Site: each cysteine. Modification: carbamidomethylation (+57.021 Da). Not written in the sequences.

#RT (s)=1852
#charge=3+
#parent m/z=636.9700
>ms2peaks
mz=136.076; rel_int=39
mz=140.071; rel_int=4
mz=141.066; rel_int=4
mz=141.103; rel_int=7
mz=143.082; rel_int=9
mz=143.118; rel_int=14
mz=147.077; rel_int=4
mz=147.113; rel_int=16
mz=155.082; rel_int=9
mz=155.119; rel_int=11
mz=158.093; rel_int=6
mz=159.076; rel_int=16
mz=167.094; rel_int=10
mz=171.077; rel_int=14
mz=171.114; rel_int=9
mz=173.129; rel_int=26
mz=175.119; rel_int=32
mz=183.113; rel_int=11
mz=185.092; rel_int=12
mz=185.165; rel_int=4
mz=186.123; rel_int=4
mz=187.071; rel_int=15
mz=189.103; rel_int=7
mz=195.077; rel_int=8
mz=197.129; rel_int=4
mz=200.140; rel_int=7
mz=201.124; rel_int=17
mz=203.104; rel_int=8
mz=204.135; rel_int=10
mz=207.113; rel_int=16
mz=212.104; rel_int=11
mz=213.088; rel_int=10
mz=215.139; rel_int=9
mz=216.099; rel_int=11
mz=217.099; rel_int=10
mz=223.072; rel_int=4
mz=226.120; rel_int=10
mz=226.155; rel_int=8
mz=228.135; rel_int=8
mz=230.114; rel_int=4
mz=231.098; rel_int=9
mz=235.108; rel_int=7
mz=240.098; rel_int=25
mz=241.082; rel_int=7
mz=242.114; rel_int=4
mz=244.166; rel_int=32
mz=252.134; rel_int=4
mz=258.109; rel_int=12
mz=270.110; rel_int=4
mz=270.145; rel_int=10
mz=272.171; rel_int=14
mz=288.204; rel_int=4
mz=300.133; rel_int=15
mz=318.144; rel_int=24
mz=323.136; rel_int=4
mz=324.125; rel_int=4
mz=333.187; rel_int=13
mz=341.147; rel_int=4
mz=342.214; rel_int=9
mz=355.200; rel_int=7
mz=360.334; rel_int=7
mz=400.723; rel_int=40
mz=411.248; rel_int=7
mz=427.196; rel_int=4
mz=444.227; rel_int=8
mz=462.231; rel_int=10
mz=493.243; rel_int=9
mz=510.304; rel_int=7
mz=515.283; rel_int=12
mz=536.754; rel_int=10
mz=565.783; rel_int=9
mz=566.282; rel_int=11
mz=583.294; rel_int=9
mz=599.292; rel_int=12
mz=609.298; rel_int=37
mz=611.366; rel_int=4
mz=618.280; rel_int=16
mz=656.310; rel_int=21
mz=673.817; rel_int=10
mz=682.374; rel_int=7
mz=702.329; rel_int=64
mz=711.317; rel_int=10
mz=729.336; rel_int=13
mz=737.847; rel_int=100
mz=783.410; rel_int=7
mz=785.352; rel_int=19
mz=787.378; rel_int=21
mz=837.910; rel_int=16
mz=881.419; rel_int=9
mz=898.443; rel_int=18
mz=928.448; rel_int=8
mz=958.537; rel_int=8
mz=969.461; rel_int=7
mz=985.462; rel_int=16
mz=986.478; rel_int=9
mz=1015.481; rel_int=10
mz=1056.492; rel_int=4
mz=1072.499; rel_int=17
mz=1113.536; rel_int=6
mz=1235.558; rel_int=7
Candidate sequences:
1. FSTVAGESGSADTVRDPRG - 99%
Modifications: none
Error: -4.8 ppm
Backbone bonds with an ion: 10 of 18
Residues whose order the peaks leave open: G9-D12, T13-R15, D16-G19
Marked peaks: 207.113 = a2, 216.099 = int. GSA, 217.099 = b2-H2O, 228.135 = int. VAG, 235.108 = b2, 240.098 = int. AGE-H2O, 258.109 = int. AGE, 318.144 = b3-H2O, 400.723 = y7++, 427.196 = y4-NH3, 444.227 = y4, 565.783 = y11++, 566.282 = y11++ isotope, 583.294 = y5-NH3, 609.298 = y12++, 673.817 = y13++, 682.374 = y6-NH3, 702.329 = y14++, 729.336 = y15-NH3++, 737.847 = y15++, 783.410 = y7-NH3, 787.378 = y16++, 837.910 = y17++, 881.419 = y18++, 898.443 = y8-NH3, 969.461 = y9-NH3, 1056.492 = y10-NH3, 1113.536 = y11-NH3

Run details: The sample originates from Homo sapiens. Sample conditions: material: lymph node metastasis tissue; clinical group: metastatic melanoma; extract: tryptic peptides, SCX fractionated; method: nano-LC C18, Q Exactive top10 DDA; fraction: SCX fraction 100 mM KCl. Ions fragmented via HCD.